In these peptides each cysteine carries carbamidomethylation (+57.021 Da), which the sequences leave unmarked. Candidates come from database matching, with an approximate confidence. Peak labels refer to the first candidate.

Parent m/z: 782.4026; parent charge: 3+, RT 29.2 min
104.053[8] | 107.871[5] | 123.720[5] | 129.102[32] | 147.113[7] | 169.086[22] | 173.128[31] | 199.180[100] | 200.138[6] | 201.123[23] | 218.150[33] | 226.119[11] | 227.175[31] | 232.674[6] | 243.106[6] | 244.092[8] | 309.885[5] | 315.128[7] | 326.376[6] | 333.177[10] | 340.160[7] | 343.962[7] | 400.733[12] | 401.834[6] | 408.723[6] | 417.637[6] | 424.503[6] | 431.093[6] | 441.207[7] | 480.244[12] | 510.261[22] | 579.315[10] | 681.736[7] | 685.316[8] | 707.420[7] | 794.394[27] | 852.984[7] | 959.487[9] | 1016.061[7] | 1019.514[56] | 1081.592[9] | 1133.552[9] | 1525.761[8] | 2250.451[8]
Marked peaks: y1 = 147.11 | y2 = 218.15 | y3 = 333.18 | y4 = 480.24 | y5 = 579.32 | y7 = 794.39 | y9 = 1019.51 | y9++ = 510.26 | y10 = 1133.55 | b2 = 227.18 | b11 = 1081.59 | y1-H2O = 129.10 | y2-H2O = 200.14 | y2-NH3 = 201.12 | a2 = 199.18 | int(PQ) = 226.12 | int(GDA) = 244.09 | int(GDAA) = 315.13 | int(NPQ) = 340.16 | int(PQNT) = 441.21 | Imm-M = 104.05
First choice: LIGDAAKNQVAMNPQNTVFDAK - 0.90
Mods: none | Formula: C101H165N29O33S | Calculated mass: 2344.1845 Da | Bonds covered: 10 of 21 | Species: Homo sapiens | Precursor neutral mass: 2344.186 Da | Order not shown by the fragments: G3-A11, P14-Q15, N16-T17

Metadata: The sample is from Homo sapiens. Recorded for this sample: material: ejaculated spermatozoa. Digestion enzyme: trypsin. MS2 fragmentation method: HCD.